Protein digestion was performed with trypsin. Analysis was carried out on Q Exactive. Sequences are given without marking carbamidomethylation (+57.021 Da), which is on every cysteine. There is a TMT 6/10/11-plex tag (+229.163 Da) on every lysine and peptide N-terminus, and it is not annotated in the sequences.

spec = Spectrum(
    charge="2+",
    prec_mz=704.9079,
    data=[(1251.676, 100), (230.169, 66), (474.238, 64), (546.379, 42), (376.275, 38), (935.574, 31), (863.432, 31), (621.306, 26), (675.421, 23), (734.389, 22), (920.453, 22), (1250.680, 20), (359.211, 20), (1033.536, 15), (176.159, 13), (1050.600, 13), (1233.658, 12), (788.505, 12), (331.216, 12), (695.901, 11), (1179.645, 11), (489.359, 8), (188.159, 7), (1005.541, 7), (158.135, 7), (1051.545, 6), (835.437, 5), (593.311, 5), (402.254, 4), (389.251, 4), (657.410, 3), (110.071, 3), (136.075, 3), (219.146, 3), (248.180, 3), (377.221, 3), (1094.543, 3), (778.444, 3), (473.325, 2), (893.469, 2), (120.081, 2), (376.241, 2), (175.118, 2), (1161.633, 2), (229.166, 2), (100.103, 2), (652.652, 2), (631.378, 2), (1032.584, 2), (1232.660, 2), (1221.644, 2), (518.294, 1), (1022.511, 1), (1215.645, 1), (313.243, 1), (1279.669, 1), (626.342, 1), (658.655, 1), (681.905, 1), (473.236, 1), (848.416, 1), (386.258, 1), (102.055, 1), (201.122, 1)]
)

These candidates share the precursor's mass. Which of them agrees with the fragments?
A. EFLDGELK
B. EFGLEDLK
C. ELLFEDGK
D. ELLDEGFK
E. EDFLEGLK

E

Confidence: very high
Annotation:
- intact tag, 230.17
- b2, 474.24
- y3, 546.38
- y1, 376.28
- y6, 935.57
- b5, 863.43
- b3, 621.31
- y4, 675.42
- b4, 734.39
- b6, 920.45
- b1, 359.21
- b7, 1033.54
- y7, 1050.60
- y5, 788.51
- a1, 331.22
- precursor-H2O^2+, 695.90
- y2, 489.36
- a7, 1005.54
- a5, 835.44
- a3, 593.31
- y4-H2O, 657.41
- immonium F, 120.08
- y7-H2O, 1032.58
- immonium E, 102.06